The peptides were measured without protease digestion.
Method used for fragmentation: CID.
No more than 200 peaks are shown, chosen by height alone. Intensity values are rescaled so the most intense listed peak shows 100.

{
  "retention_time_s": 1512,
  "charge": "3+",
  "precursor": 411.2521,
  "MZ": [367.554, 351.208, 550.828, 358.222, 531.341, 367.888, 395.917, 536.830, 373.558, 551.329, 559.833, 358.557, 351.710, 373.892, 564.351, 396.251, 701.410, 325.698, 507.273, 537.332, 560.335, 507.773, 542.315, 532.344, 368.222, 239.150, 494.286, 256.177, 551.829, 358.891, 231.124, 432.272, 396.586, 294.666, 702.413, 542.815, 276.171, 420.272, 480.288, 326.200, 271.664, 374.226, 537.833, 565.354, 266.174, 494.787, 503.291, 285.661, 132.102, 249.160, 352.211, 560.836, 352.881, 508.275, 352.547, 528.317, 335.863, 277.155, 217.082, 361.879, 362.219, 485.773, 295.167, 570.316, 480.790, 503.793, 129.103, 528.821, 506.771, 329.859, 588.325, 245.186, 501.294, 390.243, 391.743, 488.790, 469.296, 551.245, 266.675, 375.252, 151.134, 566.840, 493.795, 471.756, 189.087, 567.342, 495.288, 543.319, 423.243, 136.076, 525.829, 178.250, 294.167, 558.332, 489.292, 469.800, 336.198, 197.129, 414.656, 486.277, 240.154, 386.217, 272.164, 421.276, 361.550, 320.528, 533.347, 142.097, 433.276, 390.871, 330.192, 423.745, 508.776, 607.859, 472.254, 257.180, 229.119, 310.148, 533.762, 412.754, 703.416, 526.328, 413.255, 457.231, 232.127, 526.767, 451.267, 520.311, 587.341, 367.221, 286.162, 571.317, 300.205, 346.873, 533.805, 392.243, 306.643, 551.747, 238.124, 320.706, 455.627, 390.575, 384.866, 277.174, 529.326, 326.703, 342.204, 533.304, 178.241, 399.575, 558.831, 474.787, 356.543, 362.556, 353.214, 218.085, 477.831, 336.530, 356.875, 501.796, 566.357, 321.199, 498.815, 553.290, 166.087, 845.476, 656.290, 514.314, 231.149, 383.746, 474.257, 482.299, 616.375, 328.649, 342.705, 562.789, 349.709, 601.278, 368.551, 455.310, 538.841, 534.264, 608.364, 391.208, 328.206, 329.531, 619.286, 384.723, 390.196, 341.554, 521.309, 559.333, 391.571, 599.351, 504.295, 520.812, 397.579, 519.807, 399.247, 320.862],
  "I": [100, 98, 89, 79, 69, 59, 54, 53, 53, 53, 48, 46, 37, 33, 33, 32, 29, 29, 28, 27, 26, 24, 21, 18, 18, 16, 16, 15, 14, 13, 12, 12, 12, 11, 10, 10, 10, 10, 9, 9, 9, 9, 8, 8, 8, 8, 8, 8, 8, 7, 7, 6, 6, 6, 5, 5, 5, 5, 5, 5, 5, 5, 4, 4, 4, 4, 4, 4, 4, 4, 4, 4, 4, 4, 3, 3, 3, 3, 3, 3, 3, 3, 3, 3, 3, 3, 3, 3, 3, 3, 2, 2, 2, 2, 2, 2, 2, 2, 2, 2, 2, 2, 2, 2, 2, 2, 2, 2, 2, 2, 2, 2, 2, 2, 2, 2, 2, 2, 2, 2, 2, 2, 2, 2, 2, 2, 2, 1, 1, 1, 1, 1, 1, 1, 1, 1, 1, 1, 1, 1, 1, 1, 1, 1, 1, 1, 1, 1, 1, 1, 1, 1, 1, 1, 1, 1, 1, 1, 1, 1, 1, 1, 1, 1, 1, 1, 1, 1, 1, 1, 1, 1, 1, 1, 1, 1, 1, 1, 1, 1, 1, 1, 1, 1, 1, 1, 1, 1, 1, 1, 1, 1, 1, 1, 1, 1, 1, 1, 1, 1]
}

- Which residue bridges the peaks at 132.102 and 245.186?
  A difference of 113.084 is observed; it matches leucine or isoleucine (L/I), residue mass 113.084.

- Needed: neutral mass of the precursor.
  That works out to 1230.734 Da: (m/z − 1.00728) × 3.

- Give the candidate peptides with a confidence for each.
  VRFKHRYLL, 99%

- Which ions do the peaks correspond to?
  132.102 y1; 136.076 Y immonium; 239.150 b2-NH3; 240.154 b2-NH3+i; 245.186 y2; 249.160 internal YL-CO; 256.177 b2; 257.180 b2+i; 266.174 b4²⁺; 266.675 b4²⁺+i; 276.171 internal FK; 277.155 internal YL; 277.174 y6³⁺; 294.167 internal HR; 325.698 b5-H2O²⁺; 326.200 b5-H2O²⁺+i; 326.703 b5-H2O²⁺+2i; 351.208 y5²⁺; 351.710 y5²⁺+i; 352.211 y5²⁺+2i; 375.252 a3; 386.217 b3-NH3; 432.272 internal RFK; 433.276 internal RFK+i; 457.231 internal HRY; 485.773 b7-NH3²⁺; 486.277 b7-NH3²⁺+i; 488.790 y7²⁺; 489.292 y7²⁺+i; 494.286 b7²⁺; 494.787 b7²⁺+i; 495.288 b7²⁺+2i; 514.314 b4-NH3; 531.341 b4; 532.344 b4+i; 533.347 b4+2i; 542.315 b8-NH3²⁺; 542.815 b8-NH3²⁺+i; 543.319 b8-NH3²⁺+2i; 550.828 b8²⁺; 551.329 b8²⁺+i; 551.829 b8²⁺+2i; 558.332 y8-NH3²⁺; 558.831 y8-NH3²⁺+i; 559.333 y8-NH3²⁺+2i; 564.351 y4; 565.354 y4+i; 566.357 y4+2i; 566.840 y8²⁺; 567.342 y8²⁺+i; 570.316 internal HRYL; 571.317 internal HRYL+i; 616.375 p²⁺; 701.410 y5; 702.413 y5+i; 703.416 y5+2i